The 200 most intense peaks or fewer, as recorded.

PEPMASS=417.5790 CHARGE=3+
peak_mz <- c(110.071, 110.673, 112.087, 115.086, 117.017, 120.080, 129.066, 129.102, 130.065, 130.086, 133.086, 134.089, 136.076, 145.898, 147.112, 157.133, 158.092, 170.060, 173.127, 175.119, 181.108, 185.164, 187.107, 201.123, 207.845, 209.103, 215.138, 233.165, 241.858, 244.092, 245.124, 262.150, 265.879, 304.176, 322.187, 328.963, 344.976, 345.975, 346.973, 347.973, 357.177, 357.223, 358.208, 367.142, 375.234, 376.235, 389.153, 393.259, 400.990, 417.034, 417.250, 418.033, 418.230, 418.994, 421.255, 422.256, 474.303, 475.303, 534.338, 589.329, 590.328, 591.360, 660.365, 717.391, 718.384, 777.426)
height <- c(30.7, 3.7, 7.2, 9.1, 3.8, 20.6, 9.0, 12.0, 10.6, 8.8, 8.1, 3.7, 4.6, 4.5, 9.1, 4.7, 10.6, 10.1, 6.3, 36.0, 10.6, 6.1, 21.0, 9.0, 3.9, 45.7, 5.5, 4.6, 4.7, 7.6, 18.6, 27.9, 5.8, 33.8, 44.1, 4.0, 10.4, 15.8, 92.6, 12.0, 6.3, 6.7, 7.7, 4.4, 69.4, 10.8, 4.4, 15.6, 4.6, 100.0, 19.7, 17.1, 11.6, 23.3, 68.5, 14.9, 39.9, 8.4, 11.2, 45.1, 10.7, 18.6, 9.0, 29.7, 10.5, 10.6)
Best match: HALVIGADVLSR [near certain]
PTMs: none; Calculated monoisotopic mass: 1249.7143 Da; Precursor mass error: +0.7 ppm; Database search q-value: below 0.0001; Precursor neutral mass: 1249.715 Da; Order taken from the database: H1-A2
Fragment matches:
y1	175.119
y2	262.150
y3	375.234
y4	474.303
y5	589.329
y6	660.365
y7	717.391
b2	209.103
b3	322.187
b4	421.255
b5	534.338
b6	591.360
b8	777.426
y1-17	158.092
y2-17	245.124
y3-18	357.223
y3-17	358.208
b3-18	304.176
a2	181.108
a4	393.259
internal GA	129.066
internal LS-28	173.127
internal LS	201.123
internal GAD	244.092
internal IGAD	357.177
immonium H	110.071
immonium R-17	112.087
y3 13C	376.235
b4 13C	422.256
y4 13C	475.303
y5 13C	590.328

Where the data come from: The digesting enzyme was trypsin. Mass spectrometer Q Exactive, fragmentation HCD.